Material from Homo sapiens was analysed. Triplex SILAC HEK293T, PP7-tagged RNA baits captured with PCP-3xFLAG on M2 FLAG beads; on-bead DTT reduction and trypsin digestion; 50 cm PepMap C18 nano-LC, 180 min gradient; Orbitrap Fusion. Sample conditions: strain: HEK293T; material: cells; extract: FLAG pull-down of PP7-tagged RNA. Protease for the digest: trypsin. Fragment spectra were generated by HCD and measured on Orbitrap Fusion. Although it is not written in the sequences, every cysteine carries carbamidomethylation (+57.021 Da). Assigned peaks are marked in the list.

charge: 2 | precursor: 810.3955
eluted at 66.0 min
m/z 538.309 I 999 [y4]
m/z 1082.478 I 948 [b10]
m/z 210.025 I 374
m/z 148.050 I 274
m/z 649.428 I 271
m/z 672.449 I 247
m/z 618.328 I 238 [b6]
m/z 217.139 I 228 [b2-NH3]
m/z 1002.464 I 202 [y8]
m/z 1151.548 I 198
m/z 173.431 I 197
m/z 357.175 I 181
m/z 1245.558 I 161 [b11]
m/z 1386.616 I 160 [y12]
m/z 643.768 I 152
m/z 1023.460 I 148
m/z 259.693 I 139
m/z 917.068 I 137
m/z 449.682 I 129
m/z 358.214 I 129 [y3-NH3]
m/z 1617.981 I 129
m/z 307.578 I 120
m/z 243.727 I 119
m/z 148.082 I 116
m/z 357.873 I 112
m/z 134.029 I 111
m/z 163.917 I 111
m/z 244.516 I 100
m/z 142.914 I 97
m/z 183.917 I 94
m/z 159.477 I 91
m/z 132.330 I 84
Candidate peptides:
1. AR(+6.02)PATDSFDDYPPR(+6.02) - 75%
Observed mass: 1618.776 Da